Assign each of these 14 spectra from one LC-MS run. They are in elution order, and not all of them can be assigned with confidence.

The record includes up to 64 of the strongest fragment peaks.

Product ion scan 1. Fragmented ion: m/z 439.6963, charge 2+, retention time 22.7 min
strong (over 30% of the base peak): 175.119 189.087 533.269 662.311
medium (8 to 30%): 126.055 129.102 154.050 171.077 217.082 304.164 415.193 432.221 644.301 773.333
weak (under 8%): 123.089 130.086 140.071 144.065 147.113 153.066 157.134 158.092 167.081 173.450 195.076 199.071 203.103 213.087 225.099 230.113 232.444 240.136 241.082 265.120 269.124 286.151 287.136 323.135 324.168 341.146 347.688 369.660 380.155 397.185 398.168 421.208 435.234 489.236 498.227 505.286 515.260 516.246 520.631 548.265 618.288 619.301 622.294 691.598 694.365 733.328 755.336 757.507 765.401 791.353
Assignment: SEETQER
Est. probability: 99%
Modifications: none
Elemental formula: C33H55N11O17
Precursor mass error: +0.3 ppm
Bond coverage: 6 of 6
Source protein: Eukaryotic translation initiation factor 4B (EIF4B, P23588)
Protein's organism: Homo sapiens
Matched peaks:
175.119 y(1)
304.164 y(2)
432.221 y(3)
533.269 y(4)
662.311 y(5)
791.353 y(6)
217.082 b(2)
158.092 y(1)-NH3
286.151 y(2)-H2O
287.136 y(2)-NH3
415.193 y(3)-NH3
515.260 y(4)-H2O
516.246 y(4)-NH3
644.301 y(5)-H2O
199.071 b(2)-H2O
189.087 a(2)
230.113 int. TQ

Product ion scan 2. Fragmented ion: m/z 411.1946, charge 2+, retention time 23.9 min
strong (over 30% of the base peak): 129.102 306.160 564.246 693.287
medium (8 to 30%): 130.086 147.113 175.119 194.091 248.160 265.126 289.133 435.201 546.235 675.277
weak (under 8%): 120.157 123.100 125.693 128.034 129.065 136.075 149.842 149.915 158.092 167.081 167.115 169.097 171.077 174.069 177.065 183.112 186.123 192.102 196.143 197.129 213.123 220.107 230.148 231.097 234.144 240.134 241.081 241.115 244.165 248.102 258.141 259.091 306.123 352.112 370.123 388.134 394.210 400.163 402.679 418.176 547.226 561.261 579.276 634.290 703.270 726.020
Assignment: KGNMDEK
Est. probability: 75%
Matched peaks:
147.113 y(1)
693.287 y(6)
186.123 b(2)
546.235 b(5)
675.277 b(6)
129.102 y(1)-H2O
130.086 y(1)-NH3
258.141 y(2)-H2O
169.097 b(2)-NH3
402.679 precursor-NH3²⁺

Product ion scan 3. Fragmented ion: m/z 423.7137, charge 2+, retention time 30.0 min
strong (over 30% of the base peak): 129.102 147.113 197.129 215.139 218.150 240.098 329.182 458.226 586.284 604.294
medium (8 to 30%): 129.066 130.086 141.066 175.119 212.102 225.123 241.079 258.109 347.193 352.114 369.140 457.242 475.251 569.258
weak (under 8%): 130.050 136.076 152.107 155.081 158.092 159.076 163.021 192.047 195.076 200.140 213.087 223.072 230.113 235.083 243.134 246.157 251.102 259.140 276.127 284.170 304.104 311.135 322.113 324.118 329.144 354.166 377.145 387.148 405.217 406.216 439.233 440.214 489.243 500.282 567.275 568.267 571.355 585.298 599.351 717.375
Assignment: ELEQEAK
Est. probability: 99%
Modifications: none
Elemental formula: C35H59N9O15
Precursor mass error: -0.3 ppm
Bond coverage: 6 of 6
Matched peaks:
147.113 y(1)
218.150 y(2)
347.193 y(3)
475.251 y(4)
604.294 y(5)
717.375 y(6)
243.134 b(2)
129.102 y(1)-H2O
130.086 y(1)-NH3
200.140 y(2)-H2O
329.182 y(3)-H2O
457.242 y(4)-H2O
458.226 y(4)-NH3
586.284 y(5)-H2O
225.123 b(2)-H2O
354.166 b(3)-H2O
215.139 a(2)
230.113 int. EQ-CO
240.098 int. EQ-H2O
258.109 int. EQ
311.135 int. QEA-H2O
329.144 int. QEA

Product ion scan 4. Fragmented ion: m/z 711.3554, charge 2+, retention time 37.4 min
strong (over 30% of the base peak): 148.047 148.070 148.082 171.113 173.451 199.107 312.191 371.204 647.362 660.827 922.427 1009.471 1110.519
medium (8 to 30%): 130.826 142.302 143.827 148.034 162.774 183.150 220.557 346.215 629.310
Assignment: TPLTSADEHVHSK
Est. probability: 99%
Modifications: none
Elemental formula: C60H96N18O22
Precursor mass error: +1.1 ppm
Bond coverage: 6 of 12
Source protein: Centrosomal protein of 170 kDa (CEP170, Q5SW79)
Protein's organism: Homo sapiens
Matched peaks:
371.204 y(3)
922.427 y(8)
1009.471 y(9)
1110.519 y(10)
660.827 y(12)²⁺
199.107 b(2)
312.191 b(3)
171.113 a(2)

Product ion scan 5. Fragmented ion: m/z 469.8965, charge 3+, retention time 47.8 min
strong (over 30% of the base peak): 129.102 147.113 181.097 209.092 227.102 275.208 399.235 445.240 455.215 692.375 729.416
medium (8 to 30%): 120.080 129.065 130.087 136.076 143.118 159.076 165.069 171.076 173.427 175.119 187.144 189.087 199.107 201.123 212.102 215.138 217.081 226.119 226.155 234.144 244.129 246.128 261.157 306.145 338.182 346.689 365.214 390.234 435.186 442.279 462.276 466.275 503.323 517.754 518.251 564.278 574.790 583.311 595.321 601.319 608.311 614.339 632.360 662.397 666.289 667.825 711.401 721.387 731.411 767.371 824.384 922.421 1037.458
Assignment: VGTIDDDPEYRK
Est. probability: 98%
Modifications: none
Elemental formula: C60H94N16O23
Precursor mass error: -0.1 ppm
Bond coverage: 6 of 11
Source protein: Regulator of nonsense transcripts 3B (UPF3B, Q9BZI7)
Protein's organism: Homo sapiens
Matched peaks:
147.113 y(1)
466.275 y(3)
595.321 y(4)
692.375 y(5)
346.689 y(5)²⁺
922.421 y(7)
1037.458 y(8)
130.087 y(1)-NH3
338.182 y(5)-NH3²⁺
129.102 a(2)
136.076 imm. Y

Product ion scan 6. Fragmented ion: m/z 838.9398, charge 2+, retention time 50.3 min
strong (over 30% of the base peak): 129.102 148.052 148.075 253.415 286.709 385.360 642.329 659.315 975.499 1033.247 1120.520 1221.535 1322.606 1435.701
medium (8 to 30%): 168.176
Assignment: KILTTSEDSNAQEIK
Est. probability: 90%
Modifications: none
Elemental formula: C70H121N19O28
Precursor mass error: +1.3 ppm
Bond coverage: 4 of 14
Source protein: Lipid droplet-associated hydrolase (LDAH, Q9H6V9)
Protein's organism: Homo sapiens
Matched peaks:
1120.520 y(10)
1322.606 y(12)
1435.701 y(13)
975.499 b(9)
129.102 y(1)-H2O

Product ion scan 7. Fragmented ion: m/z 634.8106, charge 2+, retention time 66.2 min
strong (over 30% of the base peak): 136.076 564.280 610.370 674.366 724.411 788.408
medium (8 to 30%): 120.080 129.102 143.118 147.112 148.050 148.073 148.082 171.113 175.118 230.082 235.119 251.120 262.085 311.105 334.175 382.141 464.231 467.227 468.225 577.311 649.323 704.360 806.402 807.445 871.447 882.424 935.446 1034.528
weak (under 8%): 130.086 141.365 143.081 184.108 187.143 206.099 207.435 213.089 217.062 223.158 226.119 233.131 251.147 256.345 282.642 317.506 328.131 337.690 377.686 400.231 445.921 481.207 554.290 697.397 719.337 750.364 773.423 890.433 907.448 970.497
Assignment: VAYM[+15.9949]NPIAM[+15.9949]AR
Est. probability: 99%
Modifications: oxidation on M4 and oxidation on M9
Elemental formula: C54H89N15O16S2
Precursor mass error: +1.0 ppm
Bond coverage: 7 of 10
Matched peaks:
175.118 y(1)
464.231 y(4)
577.311 y(5)
674.366 y(6)
337.690 y(6)²⁺
788.408 y(7)
935.446 y(8)
468.225 y(8)²⁺
171.113 b(2)
334.175 b(3)
481.207 b(4)
400.231 y(4)-CH4SO
610.370 y(6)-CH4SO
724.411 y(7)-CH4SO
871.447 y(8)-CH4SO
143.118 a(2)
382.141 int. AYM[+15.9949]
136.076 imm. Y
Likely co-fragmented peptide: KM[+15.9949]QQENMKPQEQLTLEPYER/4 at m/z 634.81, with y(3) 467.227, y(4) 564.280, y(6) 806.402, y(7) 907.448

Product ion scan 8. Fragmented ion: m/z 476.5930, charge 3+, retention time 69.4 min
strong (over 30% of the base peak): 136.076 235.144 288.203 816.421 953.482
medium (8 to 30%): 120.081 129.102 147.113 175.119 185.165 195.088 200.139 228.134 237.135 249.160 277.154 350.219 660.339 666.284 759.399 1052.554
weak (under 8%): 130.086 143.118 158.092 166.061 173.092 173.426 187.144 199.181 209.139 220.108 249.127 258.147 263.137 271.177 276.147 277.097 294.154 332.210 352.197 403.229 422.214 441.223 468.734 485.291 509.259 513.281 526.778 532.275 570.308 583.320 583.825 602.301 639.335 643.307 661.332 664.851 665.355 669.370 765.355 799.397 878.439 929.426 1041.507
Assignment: VYIVHGVQEDLR
Est. probability: 99%
Modifications: none
Elemental formula: C64H102N18O19
Precursor mass error: +0.2 ppm
Bond coverage: 11 of 11
Source protein: Exosome complex component RRP42 (EXOSC7, Q15024)
Protein's organism: Homo sapiens
Matched peaks:
175.119 y(1)
288.203 y(2)
403.229 y(3)
532.275 y(4)
660.339 y(5)
759.399 y(6)
816.421 y(7)
953.482 y(8)
1052.554 y(9)
526.778 y(9)²⁺
583.320 y(10)²⁺
664.851 y(11)²⁺
263.137 b(2)
669.370 b(6)
513.281 b(9)²⁺
158.092 y(1)-NH3
271.177 y(2)-NH3
643.307 y(5)-NH3
799.397 y(7)-NH3
468.734 y(8)-NH3²⁺
235.144 a(2)
195.088 int. HG
200.139 int. VQ-CO
209.139 int. VH-CO
228.134 int. VQ
237.135 int. VH
249.160 int. YI-CO
277.154 int. YI
294.154 int. VHG
350.219 int. IVH
422.214 int. HGVQ
136.076 imm. Y
583.825 y(10)²⁺ isotope
665.355 y(11)²⁺ isotope

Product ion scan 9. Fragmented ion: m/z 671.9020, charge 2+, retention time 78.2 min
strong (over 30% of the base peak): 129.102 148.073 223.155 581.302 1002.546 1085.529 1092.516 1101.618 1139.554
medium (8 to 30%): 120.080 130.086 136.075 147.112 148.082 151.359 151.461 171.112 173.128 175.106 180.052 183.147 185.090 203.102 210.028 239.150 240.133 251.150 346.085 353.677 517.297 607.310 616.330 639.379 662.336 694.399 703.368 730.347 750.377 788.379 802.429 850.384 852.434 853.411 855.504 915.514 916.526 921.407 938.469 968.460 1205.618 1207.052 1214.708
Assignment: KLVSIVADQLEK
Est. probability: 99%
Modifications: none
Elemental formula: C60H107N15O19
Precursor mass error: +2.0 ppm
Bond coverage: 8 of 11
Source protein: UDP-N-acetylglucosamine--peptide N-acetylglucosaminyltransferase 110 kDa subunit (OGT, O15294)
Protein's organism: Homo sapiens
Matched peaks:
147.112 y(1)
517.297 y(4)
703.368 y(6)
802.429 y(7)
915.514 y(8)
1002.546 y(9)
1101.618 y(10)
1214.708 y(11)
129.102 y(1)-H2O
130.086 y(1)-NH3

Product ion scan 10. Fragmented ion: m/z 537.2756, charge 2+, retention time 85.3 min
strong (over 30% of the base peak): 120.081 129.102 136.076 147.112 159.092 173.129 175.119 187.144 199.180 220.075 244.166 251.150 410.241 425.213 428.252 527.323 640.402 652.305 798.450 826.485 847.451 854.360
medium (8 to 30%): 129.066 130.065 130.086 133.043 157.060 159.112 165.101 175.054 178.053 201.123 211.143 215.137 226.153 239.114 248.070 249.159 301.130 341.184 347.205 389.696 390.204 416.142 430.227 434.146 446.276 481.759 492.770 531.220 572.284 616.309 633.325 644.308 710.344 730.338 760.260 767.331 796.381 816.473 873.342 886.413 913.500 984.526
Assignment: C[+57.0215]SWLVPSPK
Est. probability: 99%
Modifications: carbamidomethylation on C1
Elemental formula: C49H76N12O13S
Precursor mass error: -0.8 ppm
Bond coverage: 7 of 8
Source protein: Inactive hydroxysteroid dehydrogenase-like protein 1 (HSDL1, Q3SXM5)
Protein's organism: Homo sapiens
Matched peaks:
147.112 y(1)
244.166 y(2)
428.252 y(4)
527.323 y(5)
640.402 y(6)
826.485 y(7)
913.500 y(8)
248.070 b(2)
434.146 b(3)
129.102 y(1)-H2O
130.086 y(1)-NH3
226.153 y(2)-H2O
410.241 y(4)-H2O
416.142 b(3)-H2O
133.043 a(1)
220.075 a(2)
159.092 imm. W

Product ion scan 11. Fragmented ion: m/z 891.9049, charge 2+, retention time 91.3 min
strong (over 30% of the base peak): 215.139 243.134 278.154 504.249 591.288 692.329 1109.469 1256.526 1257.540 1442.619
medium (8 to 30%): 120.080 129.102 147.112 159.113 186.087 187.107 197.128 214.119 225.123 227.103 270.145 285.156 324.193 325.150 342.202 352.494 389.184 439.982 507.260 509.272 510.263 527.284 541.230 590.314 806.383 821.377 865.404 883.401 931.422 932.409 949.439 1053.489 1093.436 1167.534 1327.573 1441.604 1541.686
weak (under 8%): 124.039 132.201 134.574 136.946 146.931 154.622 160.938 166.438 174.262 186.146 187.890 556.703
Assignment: EIVNAFC[+57.0215]QETSPEMK
Est. probability: 99%
Modifications: carbamidomethylation on C7
Elemental formula: C75H119N19O27S2
Precursor mass error: -0.7 ppm
Bond coverage: 12 of 14
Source protein: Fanconi anemia group D2 protein (FANCD2, Q9BXW9)
Protein's organism: Homo sapiens
Matched peaks:
147.112 y(1)
278.154 y(2)
504.249 y(4)
591.288 y(5)
692.329 y(6)
821.377 y(7)
949.439 y(8)
1109.469 y(9)
1256.526 y(10)
1327.573 y(11)
1441.604 y(12)
243.134 b(2)
342.202 b(3)
527.284 b(5)
129.102 y(1)-H2O
389.184 y(3)-H2O
931.422 y(8)-H2O
932.409 y(8)-NH3
225.123 b(2)-H2O
324.193 b(3)-H2O
509.272 b(5)-H2O
510.263 b(5)-NH3
215.139 a(2)
883.401 precursor-NH3²⁺
186.087 int. NA
214.119 int. VN
227.103 int. PE
285.156 int. VNA
120.080 imm. F
1442.619 y(12) isotope

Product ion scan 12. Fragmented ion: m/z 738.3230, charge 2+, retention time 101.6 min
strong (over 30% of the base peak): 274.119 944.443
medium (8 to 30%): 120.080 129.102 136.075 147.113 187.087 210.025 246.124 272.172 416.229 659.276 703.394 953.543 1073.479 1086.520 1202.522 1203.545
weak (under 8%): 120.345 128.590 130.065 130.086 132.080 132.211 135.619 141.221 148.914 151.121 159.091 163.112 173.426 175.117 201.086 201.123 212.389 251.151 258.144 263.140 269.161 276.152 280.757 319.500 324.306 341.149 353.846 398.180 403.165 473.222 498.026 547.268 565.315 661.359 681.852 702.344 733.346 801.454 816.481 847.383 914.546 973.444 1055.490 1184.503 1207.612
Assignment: SWEEPNWMGSPR
Est. probability: 99%
Modifications: none
Elemental formula: C65H90N18O20S
Precursor mass error: +1.0 ppm
Bond coverage: 9 of 11
Source protein: Mitochondrial dynamics protein MIEF1 (MIEF1, Q9NQG6)
Protein's organism: Homo sapiens
Matched peaks:
175.117 y(1)
272.172 y(2)
416.229 y(4)
547.268 y(5)
733.346 y(6)
847.383 y(7)
944.443 y(8)
1073.479 y(9)
1202.522 y(10)
274.119 b(2)
403.165 b(3)
1055.490 y(9)-H2O
1184.503 y(10)-H2O
246.124 a(2)
341.149 int. EPN
398.180 int. PNW
159.091 imm. W

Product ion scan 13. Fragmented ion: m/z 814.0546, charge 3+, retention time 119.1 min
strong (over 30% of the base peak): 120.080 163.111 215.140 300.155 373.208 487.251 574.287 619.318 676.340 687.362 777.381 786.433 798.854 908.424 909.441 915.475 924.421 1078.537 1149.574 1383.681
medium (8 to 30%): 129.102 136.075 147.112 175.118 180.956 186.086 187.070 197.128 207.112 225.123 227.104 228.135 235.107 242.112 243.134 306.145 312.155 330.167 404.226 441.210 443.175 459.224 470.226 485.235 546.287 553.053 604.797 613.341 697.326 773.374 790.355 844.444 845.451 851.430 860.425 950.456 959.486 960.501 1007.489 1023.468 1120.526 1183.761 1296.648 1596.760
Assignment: GELFVGQLPSEEM[+15.9949]VMTGSQGATR
Est. probability: 95%
Modifications: oxidation on M13
Elemental formula: C102H166N28O37S2
Precursor mass error: +0.4 ppm
Bond coverage: 11 of 22
Source protein: Nucleolar complex protein 4 homolog (NOC4L, Q9BVI4)
Protein's organism: Homo sapiens
Matched peaks:
175.118 y(1)
404.226 y(4)
619.318 y(6)
676.340 y(7)
777.381 y(8)
908.424 y(9)
1007.489 y(10)
798.854 y(15)²⁺
187.070 b(2)
300.155 b(3)
546.287 b(5)
844.444 b(8)
790.355 y(15)-NH3²⁺
443.175 int. PSEE
120.080 imm. F

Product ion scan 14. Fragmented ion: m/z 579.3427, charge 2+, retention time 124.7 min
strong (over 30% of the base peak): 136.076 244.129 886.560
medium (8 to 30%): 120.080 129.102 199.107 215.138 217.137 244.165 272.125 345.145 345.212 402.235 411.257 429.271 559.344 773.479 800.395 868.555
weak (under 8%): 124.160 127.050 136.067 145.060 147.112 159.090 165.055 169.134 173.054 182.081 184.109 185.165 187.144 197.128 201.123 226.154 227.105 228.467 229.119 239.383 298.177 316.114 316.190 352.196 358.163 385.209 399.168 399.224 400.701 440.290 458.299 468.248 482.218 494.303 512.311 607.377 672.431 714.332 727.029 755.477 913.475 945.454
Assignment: LDEKLGILEK
Est. probability: 90%
Modifications: none
Elemental formula: C52H92N12O17
Precursor mass error: +0.4 ppm
Bond coverage: 5 of 9
Source protein: Protein PRRC2C (PRRC2C, Q9Y520)
Protein's organism: Homo sapiens
Matched peaks:
147.112 y(1)
559.344 y(5)
672.431 y(6)
229.119 b(2)
358.163 b(3)
129.102 y(1)-H2O
468.248 b(4)-H2O
201.123 a(2)

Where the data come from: Organism(s): Homo sapiens. Experimental condition: strain: HEK293T; material: cells; genotype: 3x-FLAG-viperin overexpression; treatment: anti-FLAG pull-down; extract: anti-FLAG immunoprecipitation. Cleavage enzyme: trypsin. The fragmentation method was HCD, and the measurements were made on Orbitrap Fusion.